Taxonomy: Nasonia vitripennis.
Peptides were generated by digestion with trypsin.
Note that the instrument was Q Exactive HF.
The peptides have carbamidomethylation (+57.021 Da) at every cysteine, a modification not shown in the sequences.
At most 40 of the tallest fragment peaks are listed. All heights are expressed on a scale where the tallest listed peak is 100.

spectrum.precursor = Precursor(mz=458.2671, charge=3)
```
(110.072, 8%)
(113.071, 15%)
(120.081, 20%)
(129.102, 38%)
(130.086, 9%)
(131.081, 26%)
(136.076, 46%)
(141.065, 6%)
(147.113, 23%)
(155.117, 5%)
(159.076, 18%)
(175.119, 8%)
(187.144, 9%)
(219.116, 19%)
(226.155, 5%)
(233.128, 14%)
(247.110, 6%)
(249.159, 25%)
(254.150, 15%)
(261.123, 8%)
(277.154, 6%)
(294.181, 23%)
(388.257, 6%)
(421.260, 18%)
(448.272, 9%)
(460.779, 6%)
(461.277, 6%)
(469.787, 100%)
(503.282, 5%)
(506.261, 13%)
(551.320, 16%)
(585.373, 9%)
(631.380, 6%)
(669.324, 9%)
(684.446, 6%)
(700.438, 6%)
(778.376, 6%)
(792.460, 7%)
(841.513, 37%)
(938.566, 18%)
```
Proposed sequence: GTLYPPLKDIQK
Confidence: 99%
Formula: C64H105N15O18
Calculated monoisotopic mass: 1371.7762 Da
Precursor error: +2.4 ppm
Share of listed intensity explained: 71%
Backbone bonds with an ion: 8 of 11
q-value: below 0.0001
Stretches of unproven order: G1-T2, P6-L7, I10-Q11
Fragment assignments:
y1-H2O	129.102
y1-NH3	130.086
a2	131.081
imm Y	136.076
b2-H2O	141.065
y1	147.113
b2	159.076
YP-CO internal	233.128
LY-CO internal	249.159
b3-H2O	254.150
YP internal	261.123
LY internal	277.154
y3	388.257
y7++	421.260
y8-H2O++	460.779
y8-NH3++	461.277
y8++	469.787
y4	503.282
y9++	551.320
y5	631.380
y7	841.513
y8	938.566